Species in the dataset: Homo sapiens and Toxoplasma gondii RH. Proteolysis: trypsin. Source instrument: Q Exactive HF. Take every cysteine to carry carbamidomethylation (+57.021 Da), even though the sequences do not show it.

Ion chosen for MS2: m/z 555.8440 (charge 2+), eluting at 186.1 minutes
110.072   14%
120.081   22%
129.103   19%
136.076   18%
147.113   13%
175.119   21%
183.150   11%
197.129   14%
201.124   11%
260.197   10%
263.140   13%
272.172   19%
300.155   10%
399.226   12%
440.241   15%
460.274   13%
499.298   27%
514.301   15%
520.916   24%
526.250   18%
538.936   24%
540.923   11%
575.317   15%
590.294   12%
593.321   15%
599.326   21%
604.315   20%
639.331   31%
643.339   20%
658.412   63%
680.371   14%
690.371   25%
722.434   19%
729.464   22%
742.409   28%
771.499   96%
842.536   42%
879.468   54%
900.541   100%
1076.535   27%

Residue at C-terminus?
K = lysine.

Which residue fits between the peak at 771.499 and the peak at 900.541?
The gap equals 129.042 and corresponds to glutamate (E), which has a residue mass of 129.043.

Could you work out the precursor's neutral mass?
First m/z − 1.00728, then × 2: 1109.673 Da.

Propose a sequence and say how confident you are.
1. LPEIGELVLK 0.99

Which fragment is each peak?
129.103 y1-H2O, 147.113 y1, 183.150 a2, 260.197 y2, 300.155 internal EIG, 399.226 internal GELV, 499.298 y9++, 526.250 internal PEIGE, 639.331 b6, 658.412 y6, 771.499 y7, 900.541 y8